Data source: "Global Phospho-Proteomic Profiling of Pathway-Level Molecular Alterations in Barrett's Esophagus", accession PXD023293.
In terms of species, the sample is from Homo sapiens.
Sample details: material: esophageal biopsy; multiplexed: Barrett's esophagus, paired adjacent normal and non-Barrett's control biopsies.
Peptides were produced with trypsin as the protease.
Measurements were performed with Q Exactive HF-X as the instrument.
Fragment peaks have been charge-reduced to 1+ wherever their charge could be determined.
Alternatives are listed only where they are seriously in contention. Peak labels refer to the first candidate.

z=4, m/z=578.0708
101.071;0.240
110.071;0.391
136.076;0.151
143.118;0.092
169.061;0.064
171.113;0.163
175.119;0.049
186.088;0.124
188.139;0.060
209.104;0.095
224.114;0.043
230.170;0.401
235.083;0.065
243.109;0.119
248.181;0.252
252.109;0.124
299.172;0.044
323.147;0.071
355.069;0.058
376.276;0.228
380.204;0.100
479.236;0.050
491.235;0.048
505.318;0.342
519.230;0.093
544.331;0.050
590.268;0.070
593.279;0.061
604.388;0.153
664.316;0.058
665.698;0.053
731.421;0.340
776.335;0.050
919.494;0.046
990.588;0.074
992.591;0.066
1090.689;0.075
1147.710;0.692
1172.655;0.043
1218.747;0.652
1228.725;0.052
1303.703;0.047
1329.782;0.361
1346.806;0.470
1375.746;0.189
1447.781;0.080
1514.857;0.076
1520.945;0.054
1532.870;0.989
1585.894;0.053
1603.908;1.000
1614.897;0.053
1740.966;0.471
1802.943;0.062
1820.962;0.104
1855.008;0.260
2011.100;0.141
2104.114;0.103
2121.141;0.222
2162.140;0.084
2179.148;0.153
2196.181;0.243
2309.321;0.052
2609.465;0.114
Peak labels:
y1+ +K[TMT6plex]: 376.276
y2+ +E: 505.318
y3+ +V: 604.388
y5+ +K[TMT6plex]E: 1090.689
y6+ +G: 1147.710
y7+ +A: 1218.747
y8+ +Q: 1346.806
y9++ +D: 731.421
y10+ +A: 1532.870
y11+ +A: 1603.908
y12+ +H: 1740.966
y13+ +N: 1855.008
y15+ +GV: 2011.100
y17+ +GQ: 2196.181
b2+ +LG: 171.113
b3+ +Q: 299.172
y8-NH3+: 1329.782
y10-H2O+: 1514.857
y11-H2O+: 1585.894
y13-NH3++: 919.494
y16-H2O+: 2121.141
y17-NH3+: 2179.148
a2+: 143.118
int. GQ: 186.088
int. HA: 209.104
int. NH-CO: 224.114
int. GQG: 243.109
int. NH: 252.109
int. NHA: 323.147
int. GK[TMT6plex]E: 544.331
Imm-Q: 101.071
Imm-H: 110.071
cleaved tag: 230.170
Candidate peptides:
1. LGQGVNHAADQAGK[TMT6plex]EVEK[TMT6plex]: 99%
Precursor error: -0.0 ppm | Explained intensity: 78% | Protein: Suprabasin (SBSN, Q6UWP8) | Protein positions: 494-511 | Species: Homo sapiens | Neutral mass: 2308.254 Da